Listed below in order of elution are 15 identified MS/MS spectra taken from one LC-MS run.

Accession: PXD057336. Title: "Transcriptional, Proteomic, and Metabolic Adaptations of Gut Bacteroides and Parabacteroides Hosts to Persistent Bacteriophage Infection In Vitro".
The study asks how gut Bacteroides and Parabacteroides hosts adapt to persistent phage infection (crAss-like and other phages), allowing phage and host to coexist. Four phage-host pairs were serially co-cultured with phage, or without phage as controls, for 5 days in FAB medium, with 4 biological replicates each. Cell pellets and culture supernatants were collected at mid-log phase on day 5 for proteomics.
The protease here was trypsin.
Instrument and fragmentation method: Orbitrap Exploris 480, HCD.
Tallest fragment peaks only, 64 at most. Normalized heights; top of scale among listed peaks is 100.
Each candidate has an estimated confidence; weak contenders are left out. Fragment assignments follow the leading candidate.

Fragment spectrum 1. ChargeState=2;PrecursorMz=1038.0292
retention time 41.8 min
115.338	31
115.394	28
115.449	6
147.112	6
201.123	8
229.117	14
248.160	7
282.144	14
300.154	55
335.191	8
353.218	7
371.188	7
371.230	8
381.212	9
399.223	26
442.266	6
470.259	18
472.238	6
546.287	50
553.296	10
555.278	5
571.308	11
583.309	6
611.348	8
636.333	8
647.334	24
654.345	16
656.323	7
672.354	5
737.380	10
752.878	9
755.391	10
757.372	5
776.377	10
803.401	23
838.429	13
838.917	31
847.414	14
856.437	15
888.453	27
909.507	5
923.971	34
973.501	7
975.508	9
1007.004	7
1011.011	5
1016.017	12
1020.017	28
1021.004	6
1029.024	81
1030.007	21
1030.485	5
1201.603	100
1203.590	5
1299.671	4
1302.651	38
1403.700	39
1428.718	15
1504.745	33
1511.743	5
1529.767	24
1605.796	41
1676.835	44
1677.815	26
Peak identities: y1 (147.112) | y2 (248.160) | y3 (335.191) | y5 (546.287) | y6 (647.334) | y7 (776.377) | y8 (847.414) | y9 (975.508) | y11 (1201.603) | y12 (1302.651) | y13 (1403.700) | y14 (1504.745) | y14(2+) (752.878) | y15 (1605.796) | y15(2+) (803.401) | y16 (1676.835) | y16(2+) (838.917) | y17(2+) (888.453) | y18(2+) (923.971) | y19(2+) (973.501) | b2 (229.117) | b3 (300.154) | b4 (399.223) | b5 (470.259) | b6 (571.308) | b7 (672.354) | b13 (1299.671) | b14 (1428.718) | b15 (1529.767) | b3-18 (282.144) | b4-18 (381.212) | b6-18 (553.296) | b7-18 (654.345) | b8-18 (755.391) | b9-18 (856.437) | b15-18 (1511.743) | a2 (201.123) | a4 (371.230) | a5 (442.266) | prec-18(2+) (1029.024) | internal PEKAE (555.278) | internal PEKAET (656.323)
Leading candidate: EVAVATTTTPEKAETPNSTK, 99%
Chemical formula: C87H147N23O35 | Bonds covered: 17 of 19 | Protein match: Transcription termination factor Rho (rho, A0AAQ0RRM6)

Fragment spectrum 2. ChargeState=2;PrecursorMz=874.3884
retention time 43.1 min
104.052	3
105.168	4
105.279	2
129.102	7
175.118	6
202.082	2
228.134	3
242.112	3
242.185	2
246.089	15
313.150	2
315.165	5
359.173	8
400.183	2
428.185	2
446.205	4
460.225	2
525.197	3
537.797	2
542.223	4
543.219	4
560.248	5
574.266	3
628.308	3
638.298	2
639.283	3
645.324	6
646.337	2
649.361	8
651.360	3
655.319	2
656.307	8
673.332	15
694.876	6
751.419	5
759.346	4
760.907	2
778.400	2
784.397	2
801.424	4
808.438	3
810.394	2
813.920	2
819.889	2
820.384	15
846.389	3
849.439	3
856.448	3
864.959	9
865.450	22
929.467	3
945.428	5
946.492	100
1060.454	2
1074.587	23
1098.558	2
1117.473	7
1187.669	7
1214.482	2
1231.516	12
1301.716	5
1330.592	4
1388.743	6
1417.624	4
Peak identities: y1 (175.118) | y4 (460.225) | y5 (574.266) | y7 (759.346) | y8 (945.428) | y9 (1060.454) | y10 (1117.473) | y11 (1231.516) | y12 (1330.592) | y13 (1417.624) | y11-17 (1214.482) | b3-18 (242.112) | b4-18 (313.150) | b5-18 (400.183)
Leading candidate: ATSASVNGDWNANGNNR, 90%
Chemical formula: C69H106N26O28 | Bonds covered: 10 of 16
Probably mixed in: MNLSNLKPAEGSTKTR [z=2] - b2 (246.089) | b3 (359.173) | b4 (446.205) | b5 (560.248) | y6 (649.361) | b6 (673.332) | y7 (778.400) | b7 (801.424) | y8 (849.439) | y9 (946.492) | y10 (1074.587) | b10 (1098.558) | y11 (1187.669) | y12 (1301.716) | y13 (1388.743)

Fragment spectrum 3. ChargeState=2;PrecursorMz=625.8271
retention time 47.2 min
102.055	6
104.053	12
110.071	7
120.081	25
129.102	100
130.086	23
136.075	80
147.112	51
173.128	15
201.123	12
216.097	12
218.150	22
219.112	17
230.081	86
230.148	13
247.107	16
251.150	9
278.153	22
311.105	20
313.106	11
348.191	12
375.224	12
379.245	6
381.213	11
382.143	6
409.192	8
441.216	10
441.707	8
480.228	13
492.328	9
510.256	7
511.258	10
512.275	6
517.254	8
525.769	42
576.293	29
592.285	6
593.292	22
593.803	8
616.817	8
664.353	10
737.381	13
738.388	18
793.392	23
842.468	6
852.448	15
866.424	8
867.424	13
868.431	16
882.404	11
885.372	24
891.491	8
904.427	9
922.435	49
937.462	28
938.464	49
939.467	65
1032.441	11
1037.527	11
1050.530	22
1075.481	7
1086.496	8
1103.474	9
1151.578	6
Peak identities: y1 (147.112) | y2 (278.153) | y3 (409.192) | y4 (480.228) | y6 (664.353) | y7 (793.392) | y8 (922.435) | y9 (1050.530) | y9(2+) (525.769) | y10 (1151.578) | y10(2+) (576.293) | b2 (201.123) | b8 (842.468) | y1-18 (129.102) | y1-17 (130.086) | y8-18 (904.427) | y9-17(2+) (517.254) | a2 (173.128) | prec-18(2+) (616.817) | Imm-E (102.055) | Imm-M (104.053)
Leading candidate: VTKEEAIAMMK, 99%
Chemical formula: C53H95N13O17S2 | Bonds covered: 9 of 10
Probably mixed in: YM[Oxidation]AEGAVEYAK [z=2] - y2 (218.150) | b2 (311.105) | y3 (381.213) | b3 (382.143) | y4 (510.256) | y7 (737.381) | y8 (866.424) | y9 (937.462)

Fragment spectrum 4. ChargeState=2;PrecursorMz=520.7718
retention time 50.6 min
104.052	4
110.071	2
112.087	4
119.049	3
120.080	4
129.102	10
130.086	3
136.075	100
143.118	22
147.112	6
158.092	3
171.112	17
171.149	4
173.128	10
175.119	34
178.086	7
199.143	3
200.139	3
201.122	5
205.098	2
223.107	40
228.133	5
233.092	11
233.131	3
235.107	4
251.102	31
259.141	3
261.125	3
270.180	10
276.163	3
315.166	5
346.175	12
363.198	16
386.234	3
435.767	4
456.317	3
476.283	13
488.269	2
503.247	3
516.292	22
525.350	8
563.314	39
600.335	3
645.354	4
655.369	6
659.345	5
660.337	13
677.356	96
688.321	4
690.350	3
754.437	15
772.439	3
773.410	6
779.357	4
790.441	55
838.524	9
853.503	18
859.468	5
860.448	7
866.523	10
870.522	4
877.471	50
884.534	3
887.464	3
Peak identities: y1 (175.119) | y2 (276.163) | y3 (363.198) | y4 (476.283) | y5 (563.314) | y6 (677.356) | y7 (790.441) | y8 (877.471) | b2 (251.102) | y1-17 (158.092) | y2-17 (259.141) | y6-18 (659.345) | y7-17 (773.410) | y8-18 (859.468) | y8-17 (860.448) | b2-18 (233.092) | b3-18 (346.175) | b6-18 (660.337) | a2 (223.107) | internal SI-28 (173.128) | internal IN-28 (200.139) | internal SI (201.122) | internal IN (228.133) | internal SIN (315.166) | Imm-R-17 (112.087) | Imm-Y (136.075)
Leading candidate: YSINSLSTR, 99%
Chemical formula: C44H73N13O16 | Bonds covered: 8 of 8

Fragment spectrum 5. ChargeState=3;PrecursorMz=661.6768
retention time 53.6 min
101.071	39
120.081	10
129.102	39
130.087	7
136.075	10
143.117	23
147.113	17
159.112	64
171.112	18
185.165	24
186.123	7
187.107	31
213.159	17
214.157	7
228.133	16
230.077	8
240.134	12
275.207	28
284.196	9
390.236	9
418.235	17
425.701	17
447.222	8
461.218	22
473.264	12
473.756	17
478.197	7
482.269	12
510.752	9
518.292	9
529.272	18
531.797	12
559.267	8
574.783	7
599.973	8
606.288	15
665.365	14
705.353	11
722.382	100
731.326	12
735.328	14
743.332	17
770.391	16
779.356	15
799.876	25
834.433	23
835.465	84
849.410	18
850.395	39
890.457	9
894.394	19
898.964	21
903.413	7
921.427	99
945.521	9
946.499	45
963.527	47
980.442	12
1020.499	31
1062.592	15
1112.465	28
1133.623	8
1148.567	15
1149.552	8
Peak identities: y1 (147.113) | y2 (275.207) | y3 (390.236) | y4 (518.292) | y5 (665.365) | y6 (722.382) | y7 (835.465) | y7(2+) (418.235) | y8 (963.527) | y8(2+) (482.269) | y9 (1062.592) | y9(2+) (531.797) | y10 (1133.623) | y14(2+) (770.391) | y15(2+) (834.433) | y16(2+) (898.964) | b2 (187.107) | b5 (559.267) | b7 (779.356) | b8 (850.395) | b8(2+) (425.701) | b9 (921.427) | b9(2+) (461.218) | b10 (1020.499) | b10(2+) (510.752) | b11 (1148.567) | b11(2+) (574.783) | y1-18 (129.102) | y1-17 (130.087) | y6-17 (705.353) | y8-18 (945.521) | y8-17 (946.499) | y8-18(2+) (473.264) | y8-17(2+) (473.756) | y16-17(2+) (890.457) | b9-18 (903.413) | a2 (159.112) | internal AV-28 (143.117) | internal AV (171.112) | internal VQ (228.133) | Imm-Q (101.071) | Imm-F (120.081) | Imm-Y (136.075)
Leading candidate: SVEKDGYAAVQLGFQDKK, 99%
Chemical formula: C88H139N23O29 | Bonds covered: 15 of 17 | Protein match: Large ribosomal subunit protein uL3 (rplC, A0A139L2X3)

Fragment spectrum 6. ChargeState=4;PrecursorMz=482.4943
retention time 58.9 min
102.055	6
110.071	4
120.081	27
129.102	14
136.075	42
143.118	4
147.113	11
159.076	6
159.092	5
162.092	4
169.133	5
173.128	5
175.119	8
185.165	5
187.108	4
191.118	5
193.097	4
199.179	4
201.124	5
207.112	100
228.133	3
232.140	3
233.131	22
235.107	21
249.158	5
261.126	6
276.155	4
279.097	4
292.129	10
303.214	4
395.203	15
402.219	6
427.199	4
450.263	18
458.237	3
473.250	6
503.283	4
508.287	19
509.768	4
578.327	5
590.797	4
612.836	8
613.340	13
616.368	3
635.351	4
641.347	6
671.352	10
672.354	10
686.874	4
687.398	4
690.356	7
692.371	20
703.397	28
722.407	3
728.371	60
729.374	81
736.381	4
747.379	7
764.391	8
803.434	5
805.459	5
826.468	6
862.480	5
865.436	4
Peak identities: y1 (175.119) | y2 (303.214) | y6 (690.356) | y7 (803.434) | y7(2+) (402.219) | y10(2+) (590.797) | b7 (747.379) | y6-18 (672.354) | b4-18 (458.237) | Imm-E (102.055) | Imm-F (120.081) | Imm-Y (136.075)
Leading candidate: FKEAAEAYDVLSNADKR, 90%
Chemical formula: C84H131N23O29 | Bonds covered: 5 of 16 | Protein match: Chaperone protein DnaJ (dnaJ, A0A412XUR8)
Probably mixed in: SFGYIYGR [z=2] - y2 (232.140) | b2 (235.107) | b3 (292.129) | y3 (395.203) | y4 (508.287) | y5 (671.352) | y6 (728.371)

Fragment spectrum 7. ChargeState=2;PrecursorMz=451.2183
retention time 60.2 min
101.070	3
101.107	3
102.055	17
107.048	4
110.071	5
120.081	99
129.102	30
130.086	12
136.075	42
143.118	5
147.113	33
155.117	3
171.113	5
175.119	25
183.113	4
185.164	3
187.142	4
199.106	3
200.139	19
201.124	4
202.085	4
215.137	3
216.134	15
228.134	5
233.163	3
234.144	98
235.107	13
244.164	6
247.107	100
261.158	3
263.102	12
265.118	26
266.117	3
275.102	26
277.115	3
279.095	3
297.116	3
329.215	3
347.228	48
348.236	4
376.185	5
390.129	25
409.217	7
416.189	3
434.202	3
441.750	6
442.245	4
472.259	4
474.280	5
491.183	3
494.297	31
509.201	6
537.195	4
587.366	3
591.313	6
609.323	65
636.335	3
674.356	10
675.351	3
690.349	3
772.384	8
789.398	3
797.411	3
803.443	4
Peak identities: y1 (147.113) | y2 (234.144) | y3 (347.228) | y4 (494.297) | y5 (609.323) | y6 (772.384) | y1-18 (129.102) | y1-17 (130.086) | y2-18 (216.134) | y3-18 (329.215) | y5-18 (591.313) | b2-18 (275.102) | b3-18 (390.129) | b4-18 (537.195) | a1 (102.055) | a2 (265.118) | internal LS-18 (183.113) | internal LS (201.124) | internal FL-28 (233.163) | internal DF-28 (235.107) | internal FL (261.158) | internal DF (263.102) | internal YD (279.095) | internal DFL (376.185) | Imm-K (101.107) | Imm-F (120.081) | Imm-Y (136.075)
Leading candidate: EYDFLSK, 99%
Chemical formula: C42H60N8O14 | Bonds covered: 6 of 6

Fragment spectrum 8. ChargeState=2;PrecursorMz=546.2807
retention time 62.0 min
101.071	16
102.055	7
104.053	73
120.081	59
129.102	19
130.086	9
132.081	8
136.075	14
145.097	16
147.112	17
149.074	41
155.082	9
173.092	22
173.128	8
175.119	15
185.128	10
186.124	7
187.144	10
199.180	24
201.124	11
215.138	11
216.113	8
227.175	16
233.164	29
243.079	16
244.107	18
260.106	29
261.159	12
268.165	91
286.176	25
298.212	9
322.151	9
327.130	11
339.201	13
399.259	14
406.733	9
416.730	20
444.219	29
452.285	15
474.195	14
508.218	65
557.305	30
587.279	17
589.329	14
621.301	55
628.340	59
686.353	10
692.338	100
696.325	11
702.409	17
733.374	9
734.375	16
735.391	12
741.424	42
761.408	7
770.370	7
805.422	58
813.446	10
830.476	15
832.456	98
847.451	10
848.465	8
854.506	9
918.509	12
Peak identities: y1 (147.112) | y7 (832.456) | y7(2+) (416.730) | b2 (260.106) | y1-18 (129.102) | y1-17 (130.086) | b2-17 (243.079) | internal PND (327.130) | internal PNDF (474.195) | internal PNDFI (587.279) | internal PNDFIV (686.353) | Imm-Q (101.071) | Imm-M (104.053) | Imm-F (120.081)
Leading candidate: MQPNDFIVK, 90%
Chemical formula: C49H78N12O14S | Bonds covered: 2 of 8
Probably mixed in: ATILALGEM[Oxidation]R [z=2] - b2 (173.092) | y1 (175.119) | b3 (286.176) | y2 (322.151) | b4 (399.259) | y4 (508.218) | y5 (621.301) | y6 (692.338) | y7 (805.422) | y8 (918.509)

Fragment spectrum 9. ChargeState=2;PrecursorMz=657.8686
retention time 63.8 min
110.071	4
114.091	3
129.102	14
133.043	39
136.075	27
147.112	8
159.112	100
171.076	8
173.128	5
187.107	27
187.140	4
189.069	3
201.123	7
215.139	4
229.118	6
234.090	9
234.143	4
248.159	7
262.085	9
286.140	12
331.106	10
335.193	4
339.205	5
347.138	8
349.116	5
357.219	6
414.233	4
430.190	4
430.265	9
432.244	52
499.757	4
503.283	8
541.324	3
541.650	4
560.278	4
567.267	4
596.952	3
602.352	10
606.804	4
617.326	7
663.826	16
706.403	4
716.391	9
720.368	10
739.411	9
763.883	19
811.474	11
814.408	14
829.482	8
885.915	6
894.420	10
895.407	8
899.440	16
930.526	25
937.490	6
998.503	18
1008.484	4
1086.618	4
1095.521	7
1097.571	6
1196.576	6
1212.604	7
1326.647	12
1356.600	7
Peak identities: y1 (147.112) | y2 (248.159) | y5 (503.283) | y6 (617.326) | y7 (716.391) | y8 (829.482) | y9 (930.526) | y11 (1086.618) | b2 (229.118) | b3 (286.140) | y1-18 (129.102) | y8-18 (811.474) | a2 (201.123)
Leading candidate: LDGVTLVNPSATK, 99%
Chemical formula: C57H99N15O20 | Bonds covered: 9 of 12
Probably mixed in: SVC[Carbamidomethyl]TSINDVVC[Carbamidomethyl]HGIPSTK [z=3] - b2 (187.107) | y3 (335.193) | b3 (347.138) | y4 (432.244) | y6 (602.352) | y7 (739.411) | y8 (899.440) | y9 (998.503) | y10 (1097.571) | y11 (1212.604) | y12 (1326.647)

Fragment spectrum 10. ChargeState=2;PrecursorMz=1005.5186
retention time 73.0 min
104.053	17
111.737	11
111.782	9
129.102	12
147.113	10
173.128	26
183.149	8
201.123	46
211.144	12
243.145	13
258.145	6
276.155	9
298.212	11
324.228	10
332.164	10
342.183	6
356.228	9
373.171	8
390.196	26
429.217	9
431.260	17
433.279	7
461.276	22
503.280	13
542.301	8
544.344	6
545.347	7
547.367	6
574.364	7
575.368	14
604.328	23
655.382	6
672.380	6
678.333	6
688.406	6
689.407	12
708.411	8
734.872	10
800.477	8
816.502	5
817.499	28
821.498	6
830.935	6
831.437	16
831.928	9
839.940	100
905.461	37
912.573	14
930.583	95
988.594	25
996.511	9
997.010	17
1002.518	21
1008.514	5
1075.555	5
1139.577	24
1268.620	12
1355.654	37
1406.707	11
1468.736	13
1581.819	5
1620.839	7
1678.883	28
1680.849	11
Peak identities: y1 (147.113) | y2 (276.155) | y3 (390.196) | y4 (503.280) | y5 (604.328) | y9 (1002.518) | y10 (1139.577) | y11 (1268.620) | y12 (1355.654) | y12(2+) (678.333) | y13 (1468.736) | y13(2+) (734.872) | y14 (1581.819) | y15 (1678.883) | y15(2+) (839.940) | y16(2+) (905.461) | b2 (201.123) | b3 (332.164) | b4 (429.217) | b5 (542.301) | b6 (655.382) | b9 (1008.514) | b13 (1406.707) | b15 (1620.839) | y1-18 (129.102) | y2-18 (258.145) | y3-17 (373.171) | y15-18(2+) (830.935) | a2 (173.128) | prec-18(2+) (996.511) | prec-17(2+) (997.010) | internal PL-28 (183.149) | internal PL (211.144) | internal PLL (324.228) | internal IMP (342.183) | Imm-M (104.053)
Leading candidate: SIMPLLSEHGNNITLNEK, 99%
Chemical formula: C86H144N24O29S | Bonds covered: 13 of 17

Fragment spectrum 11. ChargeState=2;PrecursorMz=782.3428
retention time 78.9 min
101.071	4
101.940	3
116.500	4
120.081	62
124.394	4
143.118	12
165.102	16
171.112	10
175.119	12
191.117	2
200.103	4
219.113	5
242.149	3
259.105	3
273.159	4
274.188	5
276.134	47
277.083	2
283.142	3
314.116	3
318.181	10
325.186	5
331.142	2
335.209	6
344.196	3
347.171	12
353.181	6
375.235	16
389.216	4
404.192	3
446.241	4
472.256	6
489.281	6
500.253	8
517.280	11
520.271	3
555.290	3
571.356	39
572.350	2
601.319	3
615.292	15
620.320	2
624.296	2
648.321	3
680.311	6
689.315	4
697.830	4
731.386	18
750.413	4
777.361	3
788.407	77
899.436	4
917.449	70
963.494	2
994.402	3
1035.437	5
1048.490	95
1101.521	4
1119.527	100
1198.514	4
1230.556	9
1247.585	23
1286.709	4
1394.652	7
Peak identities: y9 (1035.437) | y10 (1198.514) | b2 (219.113) | a2 (191.117) | Imm-F (120.081)
Leading candidate: FAFYDDLNAAC[Carbamidomethyl]EK, 90%
Chemical formula: C70H98N16O23S | Bonds covered: 3 of 12
Probably mixed in: GIFQAMEGC[Carbamidomethyl]PVTVR [z=2] - b2 (171.112) | y1 (175.119) | y2 (274.188) | b3 (318.181) | y3 (375.235) | b4 (446.241) | b5 (517.280) | y5 (571.356) | b6 (648.321) | y6 (731.386) | b7 (777.361) | y7 (788.407) | y8 (917.449) | y9 (1048.490) | y10 (1119.527) | y11 (1247.585) | y12 (1394.652)

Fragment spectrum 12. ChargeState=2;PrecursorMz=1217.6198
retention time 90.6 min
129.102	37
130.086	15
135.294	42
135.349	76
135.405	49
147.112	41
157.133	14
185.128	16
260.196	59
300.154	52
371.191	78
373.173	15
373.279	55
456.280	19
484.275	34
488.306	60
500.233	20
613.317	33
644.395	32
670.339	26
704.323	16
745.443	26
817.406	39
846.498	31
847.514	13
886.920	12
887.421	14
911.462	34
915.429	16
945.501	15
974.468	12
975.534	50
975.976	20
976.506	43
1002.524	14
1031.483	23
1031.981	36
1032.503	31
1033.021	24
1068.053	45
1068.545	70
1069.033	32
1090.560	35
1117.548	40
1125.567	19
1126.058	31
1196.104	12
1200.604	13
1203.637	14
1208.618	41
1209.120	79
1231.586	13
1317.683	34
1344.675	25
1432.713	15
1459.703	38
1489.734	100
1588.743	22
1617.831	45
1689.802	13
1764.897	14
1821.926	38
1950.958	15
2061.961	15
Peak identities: y1 (147.112) | y2 (260.196) | y3 (373.279) | y4 (488.306) | y6 (644.395) | y7 (745.443) | y8 (846.498) | y9 (975.534) | y10 (1090.560) | y11 (1203.637) | y12 (1317.683) | y13 (1432.713) | y14 (1489.734) | y15 (1617.831) | y16 (1764.897) | y17 (1821.926) | y17(2+) (911.462) | y18 (1950.958) | y18(2+) (975.976) | y20(2+) (1068.053) | y21(2+) (1125.567) | b2 (185.128) | b3 (300.154) | b4 (371.191) | b5 (484.275) | b6 (613.317) | b7 (670.339) | b8 (817.406) | b9 (945.501) | b10 (1002.524) | b11 (1117.548) | b12 (1231.586) | b13 (1344.675) | b14 (1459.703) | b15 (1588.743) | b16 (1689.802) | b20 (2061.961) | b20(2+) (1031.483) | y1-18 (129.102) | y1-17 (130.086) | b17-18(2+) (886.920) | b18-18(2+) (915.429) | a2 (157.133) | a5 (456.280) | prec-18(2+) (1208.618) | internal TGVD (373.173) | b17-18(2+) 13C (887.421) | b20(2+) 13C (1031.981) | prec-18(2+) 13C (1209.120)
Leading candidate: ALDALEGFKGDNIDETTGVDIIK, 99%
Chemical formula: C106H172N26O39 | Bonds covered: 20 of 22 | Protein match: Chaperonin GroEL (groL, A0A414L7M1)

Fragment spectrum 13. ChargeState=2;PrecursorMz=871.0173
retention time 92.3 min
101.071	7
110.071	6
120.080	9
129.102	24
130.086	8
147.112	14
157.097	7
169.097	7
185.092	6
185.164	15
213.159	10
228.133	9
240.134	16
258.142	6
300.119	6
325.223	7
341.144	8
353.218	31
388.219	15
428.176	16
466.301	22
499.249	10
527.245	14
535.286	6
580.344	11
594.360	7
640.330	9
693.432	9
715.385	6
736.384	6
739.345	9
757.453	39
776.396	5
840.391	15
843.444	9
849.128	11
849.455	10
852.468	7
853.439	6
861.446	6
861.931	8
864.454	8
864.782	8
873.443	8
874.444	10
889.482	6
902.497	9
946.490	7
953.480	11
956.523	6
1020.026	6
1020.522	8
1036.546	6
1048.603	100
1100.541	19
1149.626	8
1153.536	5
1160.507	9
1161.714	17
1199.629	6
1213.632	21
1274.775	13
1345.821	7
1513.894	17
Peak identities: y1 (147.112) | y7 (852.468) | y9 (1048.603) | y11 (1274.775) | y12 (1345.821) | y14 (1513.894) | y14(2+) (757.453) | b3 (228.133) | b7 (580.344) | b8 (693.432) | y1-18 (129.102) | y1-17 (130.086) | a2 (101.071) | internal PAA (240.134) | internal PAAL (353.218) | internal PAALI (466.301)
Leading candidate: GAVPAALIPVSIKDYVK, 90%
Chemical formula: C82H137N19O22 | Bonds covered: 7 of 16 | Protein match: Putative beta-lactamase-inhibitor-like PepSY-like domain-containing protein (DW712_03975, A0A412PG18)
Probably mixed in: SPDQVLFITGM[Oxidation]FPSGK [z=2] - b2 (185.092) | b3 (300.119) | y4 (388.219) | b4 (428.176) | b5 (527.245) | y5 (535.286) | b6 (640.330) | y7 (739.345) | y8 (840.391) | y9 (953.480) | y10 (1100.541) | y11 (1213.632)

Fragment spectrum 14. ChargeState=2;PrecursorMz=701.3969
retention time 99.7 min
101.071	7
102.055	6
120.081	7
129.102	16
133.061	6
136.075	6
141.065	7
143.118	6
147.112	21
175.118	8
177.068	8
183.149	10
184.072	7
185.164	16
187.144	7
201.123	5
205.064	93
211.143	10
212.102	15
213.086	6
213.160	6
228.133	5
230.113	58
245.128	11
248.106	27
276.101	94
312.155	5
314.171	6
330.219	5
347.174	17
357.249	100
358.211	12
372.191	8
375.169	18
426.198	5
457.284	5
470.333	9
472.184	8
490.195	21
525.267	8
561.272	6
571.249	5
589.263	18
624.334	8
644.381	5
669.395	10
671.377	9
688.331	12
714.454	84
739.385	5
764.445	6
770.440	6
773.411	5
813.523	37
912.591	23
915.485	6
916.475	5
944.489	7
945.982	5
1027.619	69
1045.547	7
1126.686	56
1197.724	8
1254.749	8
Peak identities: y1 (147.112) | y3 (357.249) | y4 (470.333) | y6 (714.454) | y7 (813.523) | y8 (912.591) | y9 (1027.619) | y10 (1126.686) | y11 (1197.724) | y12 (1254.749) | b2 (205.064) | b3 (276.101) | b4 (375.169) | b5 (490.195) | b6 (589.263) | b7 (688.331) | b10 (1045.547) | y1-18 (129.102) | b2-64 (141.065) | b3-64 (212.102) | b5-64 (426.198) | b5-18 (472.184) | b6-64 (525.267) | b6-18 (571.249) | b7-64 (624.334) | a2 (177.068) | a3 (248.106) | a4 (347.174) | a6 (561.272) | prec-64(2+) (669.395) | internal IP-28 (183.149) | internal IP (211.143) | internal GAV (228.133) | internal PF (245.128) | internal VDV (314.171) | internal PFI (358.211) | internal VPFI (457.284) | Imm-F (120.081)
Leading candidate: M[Oxidation]GAVDVVPFIPIK, 99%
Chemical formula: C66H108N14O17S | Bonds covered: 10 of 12

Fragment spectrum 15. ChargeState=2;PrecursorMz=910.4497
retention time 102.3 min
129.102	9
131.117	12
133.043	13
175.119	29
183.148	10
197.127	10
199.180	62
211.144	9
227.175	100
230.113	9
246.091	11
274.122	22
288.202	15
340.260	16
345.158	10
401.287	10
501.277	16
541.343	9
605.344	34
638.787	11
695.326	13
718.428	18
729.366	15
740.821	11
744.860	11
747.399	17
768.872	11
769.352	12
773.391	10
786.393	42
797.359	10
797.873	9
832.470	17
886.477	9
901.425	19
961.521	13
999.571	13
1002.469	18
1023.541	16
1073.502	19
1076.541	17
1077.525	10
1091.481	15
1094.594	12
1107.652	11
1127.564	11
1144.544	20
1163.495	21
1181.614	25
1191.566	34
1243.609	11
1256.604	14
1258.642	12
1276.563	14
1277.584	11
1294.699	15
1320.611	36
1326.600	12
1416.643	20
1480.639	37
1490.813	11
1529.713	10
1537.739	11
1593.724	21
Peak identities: y1 (175.119) | y2 (288.202) | y3 (401.287) | y5 (605.344) | y6 (718.428) | y7 (832.470) | y8 (961.521) | y9 (1076.541) | y10 (1191.566) | y11 (1320.611) | y12 (1480.639) | y12(2+) (740.821) | y13 (1593.724) | y13(2+) (797.359) | b2 (227.175) | b3 (340.260) | y5-64 (541.343) | y10-64 (1127.564) | y11-64 (1256.604) | y12-64 (1416.643) | a2 (199.180) | internal LC[Carbamidomethyl] (274.122) | Imm-C(cam) (133.043)
Leading candidate: ILLC[Carbamidomethyl]EDDENLGM[Oxidation]LLR, 99%
Chemical formula: C76H130N20O27S2 | Bonds covered: 12 of 14
Probably mixed in: NMVTGAAQM[Oxidation]DGAIIVVAATDGPMPQTR [z=3] - b2 (246.091) | b3 (345.158) | y4 (501.277) | y6 (729.366) | y7 (786.393) | y8 (901.425) | y9 (1002.469) | y10 (1073.502) | y11 (1144.544) | y12 (1243.609) | b13 (1276.563)